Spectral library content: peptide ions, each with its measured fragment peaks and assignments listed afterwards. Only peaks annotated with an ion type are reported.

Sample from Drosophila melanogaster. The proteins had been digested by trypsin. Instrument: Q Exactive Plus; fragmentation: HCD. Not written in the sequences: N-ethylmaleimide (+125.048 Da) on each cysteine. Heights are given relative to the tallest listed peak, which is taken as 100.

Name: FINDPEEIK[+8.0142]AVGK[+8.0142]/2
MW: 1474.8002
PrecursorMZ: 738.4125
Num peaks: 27
120.0811 44 immonium F
137.1166 26 y1-H2O
155.1271 15 y1
194.1382 5 y2-H2O
202.0825 4 int ND-CO
212.1486 36 y2
230.0774 9 int ND
233.1650 100 a2
261.1599 50 b2
311.2170 9 y3
375.2027 13 b3
382.2543 11 y4
490.2303 30 b4
493.7963 35 y9++
518.3634 11 y5
599.8196 4 y11-NH3++
608.3316 35 y11++
631.4470 7 y6
664.8729 12 y12++
729.8964 6 prec-NH3++
760.4890 6 y7
889.5365 4 y8
986.5856 84 y9
1101.6117 17 y10
1165.5980 5 b10
1215.6594 45 y11
1264.6724 10 b11
Conf.: 99%